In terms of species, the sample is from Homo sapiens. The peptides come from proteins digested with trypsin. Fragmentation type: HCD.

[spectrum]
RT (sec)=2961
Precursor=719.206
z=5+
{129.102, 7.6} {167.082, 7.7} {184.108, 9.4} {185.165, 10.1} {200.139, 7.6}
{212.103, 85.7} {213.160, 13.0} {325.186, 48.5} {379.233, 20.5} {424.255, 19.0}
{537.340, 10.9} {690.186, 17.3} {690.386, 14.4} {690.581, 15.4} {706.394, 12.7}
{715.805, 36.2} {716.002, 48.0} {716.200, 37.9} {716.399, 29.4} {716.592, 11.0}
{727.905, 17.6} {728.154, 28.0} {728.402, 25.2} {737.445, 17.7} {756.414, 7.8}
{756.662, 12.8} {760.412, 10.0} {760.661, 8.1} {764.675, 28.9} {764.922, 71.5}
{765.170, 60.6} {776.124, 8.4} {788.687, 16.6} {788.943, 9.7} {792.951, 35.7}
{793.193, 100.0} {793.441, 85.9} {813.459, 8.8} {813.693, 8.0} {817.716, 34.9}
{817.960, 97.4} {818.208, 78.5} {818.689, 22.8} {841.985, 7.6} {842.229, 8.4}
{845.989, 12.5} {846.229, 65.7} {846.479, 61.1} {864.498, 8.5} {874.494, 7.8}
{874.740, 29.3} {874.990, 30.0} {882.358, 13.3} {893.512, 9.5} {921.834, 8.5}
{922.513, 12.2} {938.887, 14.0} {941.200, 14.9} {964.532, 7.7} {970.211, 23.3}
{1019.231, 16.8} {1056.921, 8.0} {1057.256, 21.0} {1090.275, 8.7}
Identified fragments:
* 129.102 = y1-H2O
* 184.108 = a2
* 212.103 = b2
* 325.186 = b3
* 424.255 = b4
* 537.340 = b5
* 715.805 = p-NH3(5+)
* 716.002 = p-NH3(5+) 13C
* 716.200 = p-NH3(5+) 13C2
* 716.399 = p-NH3(5+) 13C3
* 737.445 = y20(3+)
* 941.200 = y26(3+)
* 970.211 = y27(3+)
* 1019.231 = y28(3+)
* 1056.921 = y29(3+)
* 1057.256 = y29(3+) 13C
First choice: PNIVLFSGSSHQDLSQRVADRLGLELGKVVTKK
P(correct): 60%
Close rivals: n/a